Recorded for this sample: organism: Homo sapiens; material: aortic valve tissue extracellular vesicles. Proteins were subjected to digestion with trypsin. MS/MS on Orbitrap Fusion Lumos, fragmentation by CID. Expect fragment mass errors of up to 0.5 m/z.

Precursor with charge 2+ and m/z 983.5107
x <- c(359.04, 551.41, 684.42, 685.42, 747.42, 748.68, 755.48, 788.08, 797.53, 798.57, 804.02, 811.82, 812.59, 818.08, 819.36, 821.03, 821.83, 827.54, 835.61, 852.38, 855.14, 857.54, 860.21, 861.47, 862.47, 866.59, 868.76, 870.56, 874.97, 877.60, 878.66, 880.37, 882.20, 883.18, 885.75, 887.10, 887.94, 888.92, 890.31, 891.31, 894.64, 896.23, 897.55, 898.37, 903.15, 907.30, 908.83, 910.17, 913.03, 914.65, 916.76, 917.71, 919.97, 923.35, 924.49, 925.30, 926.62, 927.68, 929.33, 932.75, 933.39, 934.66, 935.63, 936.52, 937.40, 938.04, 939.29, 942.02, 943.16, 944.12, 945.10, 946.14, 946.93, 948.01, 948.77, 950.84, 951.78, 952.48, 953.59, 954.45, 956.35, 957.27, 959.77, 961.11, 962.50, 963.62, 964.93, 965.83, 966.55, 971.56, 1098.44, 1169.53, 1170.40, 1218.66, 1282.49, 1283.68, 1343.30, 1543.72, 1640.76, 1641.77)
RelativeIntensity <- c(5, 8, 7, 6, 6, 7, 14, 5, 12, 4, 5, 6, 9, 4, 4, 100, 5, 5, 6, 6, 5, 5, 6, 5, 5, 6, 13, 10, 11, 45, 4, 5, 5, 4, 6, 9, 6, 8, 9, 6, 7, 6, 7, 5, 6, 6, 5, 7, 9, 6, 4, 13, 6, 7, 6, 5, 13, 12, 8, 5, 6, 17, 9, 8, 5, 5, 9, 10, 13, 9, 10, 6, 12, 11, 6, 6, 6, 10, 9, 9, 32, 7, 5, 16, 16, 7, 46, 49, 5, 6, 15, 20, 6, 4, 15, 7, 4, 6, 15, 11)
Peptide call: VILPNFLANGGDGFQM[Dioxidation]IK
Probability correct: 85%
Close rivals: something else, probability 15%
Mods: dioxidation on M16; Formula: C89H140N22O26S; Precursor mass error: +2.0 ppm; Explained intensity: 31%; Bond coverage: 8 of 17; From protein: 5'-nucleotidase (NT5E, P21589); Species: Homo sapiens; Neutral mass: 1965.007 Da
Explained peaks:
551.41	y4
755.48	y6 +GF
870.56	y7 +D
1098.44	y10 +NGG
1169.53	y11 +A
1282.49	y12 +L
1640.76	y15 +PNF
821.03	y15^2
877.60	y16^2 +L
684.42	b6
797.53	b7 +L
868.76	b8 +A
852.38	y7-H2O
966.55	y9-H2O
798.57	b7 M+1
1170.40	y11 M+1
1283.68	y12 M+1
1641.77	y15 M+1